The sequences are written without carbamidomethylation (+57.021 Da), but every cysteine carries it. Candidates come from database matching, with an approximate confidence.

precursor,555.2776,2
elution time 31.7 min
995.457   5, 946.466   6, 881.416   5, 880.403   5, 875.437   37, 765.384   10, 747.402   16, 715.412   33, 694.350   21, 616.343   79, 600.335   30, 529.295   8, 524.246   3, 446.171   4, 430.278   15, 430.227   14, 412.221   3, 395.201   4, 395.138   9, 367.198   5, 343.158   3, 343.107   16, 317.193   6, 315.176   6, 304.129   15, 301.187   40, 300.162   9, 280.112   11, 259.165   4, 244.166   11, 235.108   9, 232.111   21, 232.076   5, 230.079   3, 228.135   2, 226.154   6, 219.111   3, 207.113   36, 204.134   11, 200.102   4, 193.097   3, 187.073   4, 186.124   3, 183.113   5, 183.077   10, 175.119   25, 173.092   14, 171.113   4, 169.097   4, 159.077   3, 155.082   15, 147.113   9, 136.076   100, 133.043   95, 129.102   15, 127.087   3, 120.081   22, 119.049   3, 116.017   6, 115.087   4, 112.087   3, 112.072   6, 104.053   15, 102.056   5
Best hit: YACVGEIAAR (firm, 99%)
Monoisotopic mass: 1108.5335 Da
Matched intensity: 52%
Cleavages seen: 6 of 9
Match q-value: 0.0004
Protein: CarB (TPE_2487, S6A950)
Observed mass: 1108.541 Da
Residues whose order the peaks leave open: Y1-A2, G5-E6
Annotated peaks:
- 175.119: y1
- 317.193: y3
- 430.278: y4
- 616.343: y6
- 715.412: y7
- 875.437: y8
- 235.108: b2
- 395.138: b3
- 207.113: a2
- 159.077: int GE-CO
- 187.073: int GE
- 232.076: int AC
- 446.171: int CVGE
- 102.056: E immonium
- 112.087: R-NH3 immonium
- 133.043: C(cam) immonium
- 136.076: Y immonium
Probably co-isolated: EACFAVEGPK (2+), giving y1 147.113, y2 244.166, y3 301.187, y4 430.227, y6 600.335, y7 747.402

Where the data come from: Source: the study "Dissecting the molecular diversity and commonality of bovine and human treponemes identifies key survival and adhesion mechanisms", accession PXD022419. Sample details: organism: Treponema pedis; material: cell pellet. Enzyme: trypsin. Source instrument: Q Exactive.